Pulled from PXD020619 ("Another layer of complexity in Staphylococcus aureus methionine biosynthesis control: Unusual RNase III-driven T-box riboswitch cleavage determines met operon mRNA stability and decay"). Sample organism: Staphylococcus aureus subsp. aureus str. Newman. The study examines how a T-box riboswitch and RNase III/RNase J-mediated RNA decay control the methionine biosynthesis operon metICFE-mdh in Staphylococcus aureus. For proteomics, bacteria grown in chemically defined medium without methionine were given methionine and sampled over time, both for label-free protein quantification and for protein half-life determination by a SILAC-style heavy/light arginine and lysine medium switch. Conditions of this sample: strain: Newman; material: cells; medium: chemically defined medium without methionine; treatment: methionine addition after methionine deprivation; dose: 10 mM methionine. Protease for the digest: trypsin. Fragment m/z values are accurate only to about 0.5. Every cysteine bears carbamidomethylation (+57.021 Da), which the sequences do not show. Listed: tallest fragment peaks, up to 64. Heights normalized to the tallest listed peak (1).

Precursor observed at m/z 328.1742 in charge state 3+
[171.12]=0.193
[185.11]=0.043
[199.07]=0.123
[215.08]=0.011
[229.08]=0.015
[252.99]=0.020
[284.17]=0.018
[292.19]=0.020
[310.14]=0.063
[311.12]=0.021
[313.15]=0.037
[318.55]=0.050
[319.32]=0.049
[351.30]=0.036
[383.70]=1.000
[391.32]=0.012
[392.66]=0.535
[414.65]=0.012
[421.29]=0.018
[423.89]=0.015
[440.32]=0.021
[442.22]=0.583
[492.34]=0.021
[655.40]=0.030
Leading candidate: VVEYAHEK[Label:13C(6)15N(2)]
ID confidence: 0.99
Also possible: none found
Mods: a heavy SILAC label on K8; Mass error: -0.3 ppm; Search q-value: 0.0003; Source protein: Fructose-bisphosphate aldolase (fba, P67477); Protein positions: 123-130; Taxon: Staphylococcus aureus; Precursor neutral mass: 981.501 Da; Residues whose order the peaks leave open: H6-K8
Ion assignments: 171.12 [a2+], 199.07 [b2+], 310.14 [b3-H2O+], 383.70 [y6-H2O++], 392.66 [y6++], 421.29 [y3+], 442.22 [y7++], 492.34 [y4+], 655.40 [y5+]